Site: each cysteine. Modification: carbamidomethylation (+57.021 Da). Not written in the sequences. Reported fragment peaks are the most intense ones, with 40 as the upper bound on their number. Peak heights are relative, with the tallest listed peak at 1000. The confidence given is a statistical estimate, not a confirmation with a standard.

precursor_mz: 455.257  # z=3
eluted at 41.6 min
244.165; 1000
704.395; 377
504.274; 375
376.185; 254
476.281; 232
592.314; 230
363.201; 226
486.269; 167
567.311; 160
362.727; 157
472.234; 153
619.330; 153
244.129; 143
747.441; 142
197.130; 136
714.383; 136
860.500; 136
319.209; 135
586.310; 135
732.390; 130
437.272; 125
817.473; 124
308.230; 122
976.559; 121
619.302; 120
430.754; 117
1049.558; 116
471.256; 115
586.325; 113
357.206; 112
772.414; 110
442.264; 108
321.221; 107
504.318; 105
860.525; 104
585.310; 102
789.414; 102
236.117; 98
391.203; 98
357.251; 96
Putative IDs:
1) AGFLDLKDFLPK, probability 90%
Molecular formula: C66H102N14O17
Explained intensity: 25%
Neutral mass: 1362.749 Da
Peak assignments:
y2	244.17
y3	357.25
y4	504.32
y6	747.44
y7	860.53
int. FLD	376.19

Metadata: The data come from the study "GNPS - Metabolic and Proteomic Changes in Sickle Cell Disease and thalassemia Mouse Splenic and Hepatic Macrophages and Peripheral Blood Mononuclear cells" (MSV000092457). Biological source: Mus musculus. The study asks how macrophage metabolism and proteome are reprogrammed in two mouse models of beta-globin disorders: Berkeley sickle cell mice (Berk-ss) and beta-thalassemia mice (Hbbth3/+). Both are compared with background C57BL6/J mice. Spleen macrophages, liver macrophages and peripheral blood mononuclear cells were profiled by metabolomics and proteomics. The sample: material: spleen macrophages; health: beta-thalassemia; genotype: Hbbth3/+ (heterozygous beta1/beta2 globin deletion). Proteolysis: trypsin. The experiment used timsTOF Pro 2 as its mass spectrometer.